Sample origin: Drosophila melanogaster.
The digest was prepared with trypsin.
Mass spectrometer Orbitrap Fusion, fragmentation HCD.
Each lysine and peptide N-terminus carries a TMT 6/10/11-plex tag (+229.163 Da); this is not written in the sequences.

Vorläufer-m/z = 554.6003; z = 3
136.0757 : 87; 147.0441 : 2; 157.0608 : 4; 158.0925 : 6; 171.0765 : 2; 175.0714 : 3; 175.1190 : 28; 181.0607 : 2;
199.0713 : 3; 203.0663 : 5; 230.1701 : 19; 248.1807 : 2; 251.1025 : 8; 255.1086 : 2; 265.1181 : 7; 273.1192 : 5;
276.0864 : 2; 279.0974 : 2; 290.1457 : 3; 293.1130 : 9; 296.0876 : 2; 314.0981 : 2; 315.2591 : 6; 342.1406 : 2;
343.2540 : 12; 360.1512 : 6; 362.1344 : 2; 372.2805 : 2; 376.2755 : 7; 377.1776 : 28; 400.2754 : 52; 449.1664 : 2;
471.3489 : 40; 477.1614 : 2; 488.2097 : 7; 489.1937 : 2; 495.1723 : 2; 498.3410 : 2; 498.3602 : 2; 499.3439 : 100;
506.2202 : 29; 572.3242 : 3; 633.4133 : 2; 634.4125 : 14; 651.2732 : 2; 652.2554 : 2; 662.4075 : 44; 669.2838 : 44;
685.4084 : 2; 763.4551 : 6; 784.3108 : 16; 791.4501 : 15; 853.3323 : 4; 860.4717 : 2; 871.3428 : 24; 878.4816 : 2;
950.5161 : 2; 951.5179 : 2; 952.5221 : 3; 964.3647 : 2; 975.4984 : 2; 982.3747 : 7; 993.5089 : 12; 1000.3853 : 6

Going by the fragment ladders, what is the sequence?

Precursor (3+) at m/z 554.6003: neutral mass 1660.779 Da.

y ions: C-terminus first, starting mass water plus a proton (19.018):
y1 175.1190: +156.1012 = R
y2 290.1457: +115.0267 = D
y3 377.1776: +87.0319 = S
y4 506.2202: +129.0426 = E
y5 669.2838: +163.0636 = Y
y6 784.3108: +115.0270 = D
y7 871.3428: +87.0320 = S
y8 1000.3853: +129.0425 = E
Remainder from the last y ion to MH+: 661.40 = unidentified residues

b series, reading in from the N-terminus, initial value a proton (1.007):
b1 343.2540: +342.2467 = L/I with the terminal +229.16
b2 400.2754: +57.0214 = G
b3 499.3439: +99.0685 = V
b4 662.4075: +163.0636 = Y
b5 791.4501: +129.0426 = E
b6 878.4816: +87.0315 = S
b7 993.5089: +115.0273 = D

Answer: the peptide is LGVYESDYESDR, with calculated mass 1660.778 Da. Caveat: nothing in these steps tells L from I.

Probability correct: 99%
Fragment assignments: 136.0757 = imm. Y, 158.0925 = y(1)-17, 175.0714 = internal SD-28, 175.1190 = y(1), 203.0663 = internal SD, 230.1701 = whole tag, 251.1025 = internal DY-28, 265.1181 = internal YE-28, 273.1192 = y(2)-17, 279.0974 = internal DY, 290.1457 = y(2), 293.1130 = internal YE, 315.2591 = a(1), 343.2540 = b(1), 360.1512 = y(3)-17, 372.2805 = a(2), 377.1776 = y(3), 400.2754 = b(2), 471.3489 = a(3), 488.2097 = y(4)-18, 489.1937 = y(4)-17, 495.1723 = internal YESD, 499.3439 = b(3), 506.2202 = y(4), 634.4125 = a(4), 651.2732 = y(5)-18, 652.2554 = y(5)-17, 662.4075 = b(4), 669.2838 = y(5), 763.4551 = a(5), 784.3108 = y(6), 791.4501 = b(5), 853.3323 = y(7)-18, 860.4717 = b(6)-18, 871.3428 = y(7), 878.4816 = b(6), 975.4984 = b(7)-18, 982.3747 = y(8)-18, 993.5089 = b(7), 1000.3853 = y(8)